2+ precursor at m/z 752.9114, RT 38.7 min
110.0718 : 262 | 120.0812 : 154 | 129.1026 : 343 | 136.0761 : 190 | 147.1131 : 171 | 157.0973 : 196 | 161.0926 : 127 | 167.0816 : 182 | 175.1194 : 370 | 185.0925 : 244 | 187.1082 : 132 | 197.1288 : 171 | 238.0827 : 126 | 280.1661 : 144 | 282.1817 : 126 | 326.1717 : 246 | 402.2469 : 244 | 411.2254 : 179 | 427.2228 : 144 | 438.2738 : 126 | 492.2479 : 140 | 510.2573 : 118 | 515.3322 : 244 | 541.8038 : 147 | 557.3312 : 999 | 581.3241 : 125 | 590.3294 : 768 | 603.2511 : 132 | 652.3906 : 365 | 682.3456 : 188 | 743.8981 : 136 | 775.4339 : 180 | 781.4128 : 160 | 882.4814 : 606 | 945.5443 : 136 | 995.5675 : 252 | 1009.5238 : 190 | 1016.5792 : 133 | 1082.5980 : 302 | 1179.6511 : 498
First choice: [Gln->pyro-Glu]-QITPSLETHLVQR (very strong, 99%)
Monoisotopic mass: 1503.8045 Da; Share of listed intensity explained: 58%; Cleavages seen: 8 of 12; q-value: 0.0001; From protein: 5-taurinomethyluridine-[tRNA] synthase subunit MTO1, mitochondrial (MTO1, Q9Y2Z2); Location: 414-426; Measured neutral mass: 1503.808 Da
Assigned peaks:
590.3294 → y_10++
882.4814 → y_7
1179.6511 → y_10
175.1194 → y_1
652.3906 → y_5
1082.5980 → y_9
110.0718 → imm. H
995.5675 → y_8
326.1717 → b_3
402.2469 → y_3
515.3322 → y_4
185.0925 → int(PS)
157.0973 → int(PS-CO)
167.0816 → int(PS-H2O)
197.1288 → a_2
541.8038 → y_9++
427.2228 → int(PSLE)
492.2479 → b_5-H2O
581.3241 → y_10-H2O++
510.2573 → b_5

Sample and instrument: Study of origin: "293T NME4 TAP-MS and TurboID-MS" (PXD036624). The sample under study is from Homo sapiens. Experimental condition: strain: HEK293T; material: cells; treatment: bait: NME4. Digestion: trypsin. Spectra were recorded on Q Exactive HF using HCD fragmentation.